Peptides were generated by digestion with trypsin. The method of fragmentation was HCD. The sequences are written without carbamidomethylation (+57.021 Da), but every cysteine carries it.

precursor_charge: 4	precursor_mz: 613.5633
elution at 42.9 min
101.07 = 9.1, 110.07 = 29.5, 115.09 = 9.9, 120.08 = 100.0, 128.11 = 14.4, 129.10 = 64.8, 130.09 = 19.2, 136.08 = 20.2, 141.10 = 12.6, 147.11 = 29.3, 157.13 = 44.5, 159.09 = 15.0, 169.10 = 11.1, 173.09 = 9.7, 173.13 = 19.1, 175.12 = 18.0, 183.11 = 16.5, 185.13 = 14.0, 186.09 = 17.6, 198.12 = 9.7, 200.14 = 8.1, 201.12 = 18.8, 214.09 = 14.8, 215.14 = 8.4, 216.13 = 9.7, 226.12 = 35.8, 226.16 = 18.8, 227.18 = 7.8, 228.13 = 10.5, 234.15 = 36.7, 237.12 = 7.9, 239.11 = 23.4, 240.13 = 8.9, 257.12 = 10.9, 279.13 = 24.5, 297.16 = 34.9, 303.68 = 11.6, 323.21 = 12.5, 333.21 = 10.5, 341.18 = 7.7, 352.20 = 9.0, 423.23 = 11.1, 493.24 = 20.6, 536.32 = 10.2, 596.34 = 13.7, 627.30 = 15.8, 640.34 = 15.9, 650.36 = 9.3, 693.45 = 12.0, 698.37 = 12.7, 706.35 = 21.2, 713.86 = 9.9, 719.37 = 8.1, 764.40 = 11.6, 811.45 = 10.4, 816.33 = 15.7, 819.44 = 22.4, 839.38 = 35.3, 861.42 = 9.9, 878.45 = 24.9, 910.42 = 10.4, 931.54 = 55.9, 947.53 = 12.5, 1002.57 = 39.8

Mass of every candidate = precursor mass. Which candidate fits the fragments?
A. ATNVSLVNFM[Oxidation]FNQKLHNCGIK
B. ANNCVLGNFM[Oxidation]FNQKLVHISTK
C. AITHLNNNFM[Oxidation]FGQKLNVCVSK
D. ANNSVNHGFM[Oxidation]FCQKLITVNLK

Option C, AITHLNNNFM[Oxidation]FGQKLNVCVSK. b and y ions matched in the spectrum: 2 for A, 3 for B, 15 for C and 2 for D.

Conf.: near certain
Peak annotations: 101.07 imm. Q; 110.07 imm. H; 120.08 imm. F; 129.10 y1-H2O+; 130.09 y1-NH3+; 147.11 y1+; 157.13 a2+; 185.13 b2+; 216.13 y2-H2O+; 234.15 y2+; 333.21 y3+; 352.20 ITH internal; 423.23 b4+; 493.24 y4+; 536.32 b5+; 640.34 y11++; 650.36 b6+; 706.35 y6+; 713.86 y12++; 764.40 b7+; 819.44 y7+; 861.42 b8-NH3+; 878.45 b8+; 947.53 y8+